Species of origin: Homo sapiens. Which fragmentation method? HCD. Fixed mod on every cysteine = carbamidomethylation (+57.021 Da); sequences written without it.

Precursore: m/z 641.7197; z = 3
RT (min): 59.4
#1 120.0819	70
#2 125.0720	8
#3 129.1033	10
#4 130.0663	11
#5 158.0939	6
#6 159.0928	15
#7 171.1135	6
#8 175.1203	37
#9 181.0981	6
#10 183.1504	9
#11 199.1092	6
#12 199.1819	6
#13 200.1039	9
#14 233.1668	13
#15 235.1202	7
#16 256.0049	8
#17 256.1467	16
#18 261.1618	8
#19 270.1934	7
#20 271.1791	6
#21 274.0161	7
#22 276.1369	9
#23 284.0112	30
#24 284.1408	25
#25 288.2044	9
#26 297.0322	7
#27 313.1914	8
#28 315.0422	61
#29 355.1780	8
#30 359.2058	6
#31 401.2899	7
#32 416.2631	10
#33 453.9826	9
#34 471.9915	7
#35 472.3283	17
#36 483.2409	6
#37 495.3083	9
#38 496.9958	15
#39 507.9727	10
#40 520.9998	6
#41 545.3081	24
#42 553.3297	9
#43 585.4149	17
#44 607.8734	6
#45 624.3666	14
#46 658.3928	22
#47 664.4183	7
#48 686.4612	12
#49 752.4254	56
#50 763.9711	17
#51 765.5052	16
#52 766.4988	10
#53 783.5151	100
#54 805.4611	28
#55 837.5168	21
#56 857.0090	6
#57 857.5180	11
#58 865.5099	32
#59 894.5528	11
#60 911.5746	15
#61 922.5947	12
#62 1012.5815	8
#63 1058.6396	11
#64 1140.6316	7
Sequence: RLPWAQLFQPTIALLR
Reliability: near certain
Modifications: none
Molecular formula: C92H147N25O20
Share of listed intensity explained: 62%
From protein: Glutathione hydrolase 5 proenzyme (GGT5, P36269)
Protein positions: 156-171
Observed mass: 1922.137 Da
Assignments:
#1 120.0819	70 imm(F)
#2 125.0720	8 ?
#3 129.1033	10 ?
#4 130.0663	11 ?
#5 158.0939	6 y1-NH3
#6 159.0928	15 imm(W)
#7 171.1135	6 PT-CO internal
#8 175.1203	37 y1
#9 181.0981	6 PT-H2O internal
#10 183.1504	9 ?
#11 199.1092	6 PT internal
#12 199.1819	6 ?
#13 200.1039	9 AQ internal
#14 233.1668	13 LF-CO internal
#15 235.1202	7 ?
#16 256.0049	8 ?
#17 256.1467	16 PW-CO internal
#18 261.1618	8 LF internal
#19 270.1934	7 b2
#20 271.1791	6 y2-NH3
#21 274.0161	7 ?
#22 276.1369	9 FQ internal
#23 284.0112	30 ?
#24 284.1408	25 PW internal
#25 288.2044	9 y2
#26 297.0322	7 ?
#27 313.1914	8 AQL internal
#28 315.0422	61 ?
#29 355.1780	8 PWA internal
#30 359.2058	6 ?
#31 401.2899	7 y3
#32 416.2631	10 ?
#33 453.9826	9 ?
#34 471.9915	7 ?
#35 472.3283	17 y4
#36 483.2409	6 PWAQ internal
#37 495.3083	9 ?
#38 496.9958	15 ?
#39 507.9727	10 ?
#40 520.9998	6 ?
#41 545.3081	24 ?
#42 553.3297	9 b4
#43 585.4149	17 y5
#44 607.8734	6 ?
#45 624.3666	14 b5
#46 658.3928	22 ?
#47 664.4183	7 ?
#48 686.4612	12 y6
#49 752.4254	56 b6
#50 763.9711	17 ?
#51 765.5052	16 y7-H2O
#52 766.4988	10 ?
#53 783.5151	100 y7
#54 805.4611	28 ?
#55 837.5168	21 a7
#56 857.0090	6 ?
#57 857.5180	11 ?
#58 865.5099	32 b7
#59 894.5528	11 y8-NH3
#60 911.5746	15 y8
#61 922.5947	12 ?
#62 1012.5815	8 b8
#63 1058.6396	11 y9
#64 1140.6316	7 b9